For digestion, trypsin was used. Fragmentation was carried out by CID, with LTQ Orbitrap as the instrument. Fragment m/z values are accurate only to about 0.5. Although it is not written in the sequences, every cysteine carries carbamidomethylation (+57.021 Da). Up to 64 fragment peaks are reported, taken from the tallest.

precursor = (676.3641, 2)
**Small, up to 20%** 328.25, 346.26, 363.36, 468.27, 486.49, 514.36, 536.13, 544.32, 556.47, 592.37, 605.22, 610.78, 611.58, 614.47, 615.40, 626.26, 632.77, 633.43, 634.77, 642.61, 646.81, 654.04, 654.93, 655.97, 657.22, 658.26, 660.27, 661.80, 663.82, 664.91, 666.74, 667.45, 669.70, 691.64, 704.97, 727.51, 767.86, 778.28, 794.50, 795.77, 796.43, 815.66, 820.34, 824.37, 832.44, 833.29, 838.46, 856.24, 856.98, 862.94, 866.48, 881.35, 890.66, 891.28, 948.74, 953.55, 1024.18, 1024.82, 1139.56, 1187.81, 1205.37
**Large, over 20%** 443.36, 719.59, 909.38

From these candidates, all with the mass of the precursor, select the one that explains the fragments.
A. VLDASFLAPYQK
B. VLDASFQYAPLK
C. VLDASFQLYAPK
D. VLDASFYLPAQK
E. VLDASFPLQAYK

Chosen: D (VLDASFYLPAQK).

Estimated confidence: 0.99
Peak identities: y4 (443.36); b8 (909.38); y6 (719.59); b8-H2O (891.28); y5 (556.47); precursor-H2O++ (667.45); b7 (796.43); y7 (866.48); y8 (953.55); y10 (1139.56); b6 (633.43); b6-H2O (615.40); b5-H2O (468.27); b7-H2O (778.28)